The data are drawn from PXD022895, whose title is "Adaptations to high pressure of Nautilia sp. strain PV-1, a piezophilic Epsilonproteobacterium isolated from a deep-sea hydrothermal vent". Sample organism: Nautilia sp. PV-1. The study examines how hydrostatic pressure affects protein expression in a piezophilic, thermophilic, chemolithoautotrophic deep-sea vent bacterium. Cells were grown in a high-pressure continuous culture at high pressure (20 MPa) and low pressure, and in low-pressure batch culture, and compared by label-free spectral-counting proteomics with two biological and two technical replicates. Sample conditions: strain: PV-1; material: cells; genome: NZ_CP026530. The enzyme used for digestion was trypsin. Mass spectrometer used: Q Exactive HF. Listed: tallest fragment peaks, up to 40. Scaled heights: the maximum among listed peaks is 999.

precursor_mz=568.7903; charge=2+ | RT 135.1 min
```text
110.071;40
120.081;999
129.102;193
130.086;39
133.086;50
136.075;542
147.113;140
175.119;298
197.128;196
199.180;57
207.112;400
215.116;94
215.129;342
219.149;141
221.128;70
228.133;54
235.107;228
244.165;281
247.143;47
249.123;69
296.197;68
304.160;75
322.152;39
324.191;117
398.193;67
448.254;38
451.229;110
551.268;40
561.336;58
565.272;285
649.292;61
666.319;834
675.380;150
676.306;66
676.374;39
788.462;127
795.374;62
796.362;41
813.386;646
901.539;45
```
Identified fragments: y1 175.12 | y2 304.16 | y3 451.23 | y4 565.27 | y5 666.32 | y6 813.39 | b3 324.19 | y5-NH3 649.29 | y6-H2O 795.37 | y6-NH3 796.36 | y6-H2O^2+ 398.19 | b2-H2O 207.11 | a2 197.13 | a3 296.20 | internal VF-CO 219.15 | internal FT-CO 221.13 | internal VF 247.14 | internal FT 249.12 | imm F 120.08
Rank 1: [Gln->pyro-Glu]-QIVFTNFER
Reliability: very high, 99%
Not ruled out: none found
Molecular formula: C53H77N13O15; Error: -0.1 ppm; Intensity explained: 63%; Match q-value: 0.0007; Order not shown by the fragments: Q1-V3